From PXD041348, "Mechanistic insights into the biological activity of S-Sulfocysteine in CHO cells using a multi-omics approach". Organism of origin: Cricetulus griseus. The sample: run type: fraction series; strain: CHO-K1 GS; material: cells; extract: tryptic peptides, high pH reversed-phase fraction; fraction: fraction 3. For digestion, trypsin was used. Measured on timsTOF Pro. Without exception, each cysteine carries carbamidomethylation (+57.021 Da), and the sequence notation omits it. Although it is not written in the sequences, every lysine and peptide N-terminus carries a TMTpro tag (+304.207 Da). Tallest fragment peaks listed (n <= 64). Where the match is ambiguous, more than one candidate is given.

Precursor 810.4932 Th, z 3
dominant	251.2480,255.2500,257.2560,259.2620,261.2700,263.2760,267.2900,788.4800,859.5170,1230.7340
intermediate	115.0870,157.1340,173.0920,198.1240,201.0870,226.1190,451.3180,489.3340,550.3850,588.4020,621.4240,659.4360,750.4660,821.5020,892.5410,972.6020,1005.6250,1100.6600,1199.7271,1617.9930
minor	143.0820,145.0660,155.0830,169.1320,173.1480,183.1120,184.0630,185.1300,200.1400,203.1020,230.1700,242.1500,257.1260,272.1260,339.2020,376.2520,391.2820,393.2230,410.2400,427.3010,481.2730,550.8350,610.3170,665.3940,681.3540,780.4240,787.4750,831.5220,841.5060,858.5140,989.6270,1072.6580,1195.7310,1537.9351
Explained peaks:
451.3180,y1 +K
550.3850,y2 +V
621.4240,y3 +A
750.4660,y4 +E
821.5020,y5 +A
892.5410,y6 +A
1005.6250,y7 +L
1230.7340,y9 +PQ
376.2520,b1 +A
489.3340,b2 +L
588.4020,b3 +V
659.4360,b4 +A
788.4800,b5 +E
859.5170,b6 +A
972.6020,b7 +L
1100.6600,b8 +Q
1199.7271,b9 +V
1537.9351,b12 +PQL
841.5060,b6-H2O
831.5220,a6
1072.6580,a8
115.0870,int(AA-CO)
143.0820,int(AA)
173.0920,int(AE-CO)
198.1240,int(PQ-CO)
201.0870,int(AE)
226.1190,int(PQ)
242.1500,int(LQ)
339.2020,int(PQL)
410.2400,int(PQLA)
481.2730,int(PQLAA)
610.3170,int(PQLAAE)
Possible identities:
* ALVAEALQVPQLAAEAVK [0.99]
Modified residues: only the fixed ones
Molecular formula: C98[13C]14H191N23[15N]4O31
Calculated mass: 2428.4550 Da
Matched intensity: 58%
Bond coverage: 16 of 17
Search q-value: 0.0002
Neutral mass: 2428.458 Da